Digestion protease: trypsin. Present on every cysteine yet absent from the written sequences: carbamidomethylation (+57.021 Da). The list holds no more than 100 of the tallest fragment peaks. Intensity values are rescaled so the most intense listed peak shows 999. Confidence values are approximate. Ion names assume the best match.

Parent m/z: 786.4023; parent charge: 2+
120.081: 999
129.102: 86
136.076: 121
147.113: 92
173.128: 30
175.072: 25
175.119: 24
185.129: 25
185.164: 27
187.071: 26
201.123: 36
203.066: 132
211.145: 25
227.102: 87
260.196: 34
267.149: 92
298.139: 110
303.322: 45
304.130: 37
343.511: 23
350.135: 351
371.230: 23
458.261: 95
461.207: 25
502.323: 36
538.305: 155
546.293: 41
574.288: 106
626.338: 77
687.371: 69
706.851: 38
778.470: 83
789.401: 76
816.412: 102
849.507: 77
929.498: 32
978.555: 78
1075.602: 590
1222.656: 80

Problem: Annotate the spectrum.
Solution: 147.113 [y1 +K]; 260.196 [y2 +L]; 502.323 [y4 +LE]; 778.470 [y6 +YL]; 849.507 [y7 +A]; 978.555 [y8 +E]; 1075.602 [y9 +P]; 538.305 [y9^2+]; 203.066 [b2 +SD]; 350.135 [b3 +F]; 129.102 [y1-H2O]; 371.230 [y3-H2O]; 175.072 [a2]; 227.102 [int PE]; 298.139 [int PEA]; 574.288 [int PEAYL]; 687.371 [int PEAYLL]; 120.081 [imm F]; 136.076 [imm Y]

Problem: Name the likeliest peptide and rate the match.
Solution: SDFFPEAYLLELK
Certainty: near certain, 99%

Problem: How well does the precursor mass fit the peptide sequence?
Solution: We calculate m/z 786.4032, so the error is -1.2 ppm.

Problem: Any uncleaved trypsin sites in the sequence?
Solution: No, none.